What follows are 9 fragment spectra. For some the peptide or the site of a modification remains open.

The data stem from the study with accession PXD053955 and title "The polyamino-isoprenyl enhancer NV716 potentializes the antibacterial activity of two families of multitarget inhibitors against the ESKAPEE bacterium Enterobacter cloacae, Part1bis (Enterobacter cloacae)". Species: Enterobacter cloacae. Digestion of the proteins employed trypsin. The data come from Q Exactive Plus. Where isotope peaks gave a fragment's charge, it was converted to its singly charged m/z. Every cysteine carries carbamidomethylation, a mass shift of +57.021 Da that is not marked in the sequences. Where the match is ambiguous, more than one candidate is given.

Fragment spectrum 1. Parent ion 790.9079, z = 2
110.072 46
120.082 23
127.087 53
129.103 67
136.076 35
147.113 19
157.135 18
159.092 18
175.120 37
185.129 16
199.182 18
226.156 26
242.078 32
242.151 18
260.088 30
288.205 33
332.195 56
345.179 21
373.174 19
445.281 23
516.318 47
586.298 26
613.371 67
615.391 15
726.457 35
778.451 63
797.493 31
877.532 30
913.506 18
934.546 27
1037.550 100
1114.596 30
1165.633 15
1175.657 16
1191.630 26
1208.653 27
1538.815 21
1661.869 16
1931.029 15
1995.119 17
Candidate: GSDLGKGYTWAGLQK
Chance of being right: 0.85
Competing matches: -
Chemical formula: C71H109N19O22
Theoretical neutral mass: 1579.7995 Da
Ions assigned:
mz,ion
129.103,y1-H2O+
136.076,imm. Y
147.113,y1+
159.092,imm. W
242.078,b3-H2O+
242.151,internal AGL
260.088,b3+
345.179,a4+
373.174,b4+
445.281,y4+
516.318,y5+
1191.630,y11-NH3+
1208.653,y11+

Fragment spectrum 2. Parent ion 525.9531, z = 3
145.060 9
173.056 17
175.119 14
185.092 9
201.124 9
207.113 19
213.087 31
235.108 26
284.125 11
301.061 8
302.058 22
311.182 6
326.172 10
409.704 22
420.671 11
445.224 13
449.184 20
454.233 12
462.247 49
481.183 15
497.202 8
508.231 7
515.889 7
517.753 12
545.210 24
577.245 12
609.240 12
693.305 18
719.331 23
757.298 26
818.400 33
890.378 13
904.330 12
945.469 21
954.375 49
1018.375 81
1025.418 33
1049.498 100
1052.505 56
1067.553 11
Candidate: unidentified

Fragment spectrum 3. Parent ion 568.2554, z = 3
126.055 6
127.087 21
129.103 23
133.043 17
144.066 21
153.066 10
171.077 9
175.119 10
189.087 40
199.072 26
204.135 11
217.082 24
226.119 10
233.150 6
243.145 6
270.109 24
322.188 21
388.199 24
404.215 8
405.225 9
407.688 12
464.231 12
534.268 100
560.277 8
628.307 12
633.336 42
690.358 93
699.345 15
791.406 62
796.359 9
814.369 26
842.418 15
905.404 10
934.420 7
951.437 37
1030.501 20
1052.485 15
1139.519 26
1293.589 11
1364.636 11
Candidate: no confident match

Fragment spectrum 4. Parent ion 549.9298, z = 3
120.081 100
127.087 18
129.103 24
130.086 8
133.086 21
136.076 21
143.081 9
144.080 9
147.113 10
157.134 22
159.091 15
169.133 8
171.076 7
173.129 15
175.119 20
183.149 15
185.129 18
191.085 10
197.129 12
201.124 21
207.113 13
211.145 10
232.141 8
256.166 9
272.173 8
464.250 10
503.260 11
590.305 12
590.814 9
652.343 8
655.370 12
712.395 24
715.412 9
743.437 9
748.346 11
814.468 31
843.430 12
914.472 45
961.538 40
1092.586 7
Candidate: not identified

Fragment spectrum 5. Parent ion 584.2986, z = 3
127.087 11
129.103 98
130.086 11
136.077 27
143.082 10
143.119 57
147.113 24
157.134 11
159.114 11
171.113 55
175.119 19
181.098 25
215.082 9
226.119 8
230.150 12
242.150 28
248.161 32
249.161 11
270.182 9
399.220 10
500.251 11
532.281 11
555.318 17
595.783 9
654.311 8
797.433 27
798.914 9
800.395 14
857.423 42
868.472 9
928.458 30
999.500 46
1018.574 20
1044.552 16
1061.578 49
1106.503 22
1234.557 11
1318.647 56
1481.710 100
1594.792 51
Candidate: GVIYKDREPNMAETK
Chance of being right: 0.90
Competing matches: -
Chemical formula: C75H123N21O25S
Theoretical neutral mass: 1749.8720 Da
Ions assigned:
mz,ion
129.103,a2+
130.086,y1-NH3+
136.077,imm. Y
147.113,y1+
230.150,y2-H2O+
248.161,y2+
270.182,b3+
595.783,y10++
1318.647,y11+
1481.710,y12+
1594.792,y13+

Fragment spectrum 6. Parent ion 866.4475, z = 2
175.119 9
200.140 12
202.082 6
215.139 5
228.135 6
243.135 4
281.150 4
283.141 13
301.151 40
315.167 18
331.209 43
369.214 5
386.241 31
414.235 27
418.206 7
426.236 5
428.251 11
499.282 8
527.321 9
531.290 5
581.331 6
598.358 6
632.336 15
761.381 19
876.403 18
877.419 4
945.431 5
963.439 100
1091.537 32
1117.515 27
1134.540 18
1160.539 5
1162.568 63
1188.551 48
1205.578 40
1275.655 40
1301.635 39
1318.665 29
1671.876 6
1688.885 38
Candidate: not identified

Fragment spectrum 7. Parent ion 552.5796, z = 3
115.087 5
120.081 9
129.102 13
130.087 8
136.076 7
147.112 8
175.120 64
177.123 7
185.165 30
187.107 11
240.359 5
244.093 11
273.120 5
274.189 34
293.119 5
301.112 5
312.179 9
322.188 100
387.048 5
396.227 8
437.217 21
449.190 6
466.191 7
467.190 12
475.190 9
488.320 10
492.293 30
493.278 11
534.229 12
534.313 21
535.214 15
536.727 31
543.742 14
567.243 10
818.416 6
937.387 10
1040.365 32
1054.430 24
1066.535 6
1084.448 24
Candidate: no reliable match

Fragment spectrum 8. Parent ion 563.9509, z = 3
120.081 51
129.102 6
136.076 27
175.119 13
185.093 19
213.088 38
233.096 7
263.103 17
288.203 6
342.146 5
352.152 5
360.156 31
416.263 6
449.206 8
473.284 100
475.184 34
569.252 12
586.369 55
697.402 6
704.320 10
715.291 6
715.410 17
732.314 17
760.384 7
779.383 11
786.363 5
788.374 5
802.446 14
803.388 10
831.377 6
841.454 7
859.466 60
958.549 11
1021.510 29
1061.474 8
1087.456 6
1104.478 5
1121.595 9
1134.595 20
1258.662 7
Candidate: no reliable match

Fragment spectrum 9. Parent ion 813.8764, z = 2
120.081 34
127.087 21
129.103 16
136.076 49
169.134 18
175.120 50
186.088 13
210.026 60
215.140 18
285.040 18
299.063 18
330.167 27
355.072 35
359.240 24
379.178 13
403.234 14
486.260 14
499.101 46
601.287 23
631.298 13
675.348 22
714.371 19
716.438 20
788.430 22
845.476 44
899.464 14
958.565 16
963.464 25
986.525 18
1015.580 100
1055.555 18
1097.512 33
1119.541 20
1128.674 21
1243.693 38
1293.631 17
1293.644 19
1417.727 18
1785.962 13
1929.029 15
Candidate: unidentified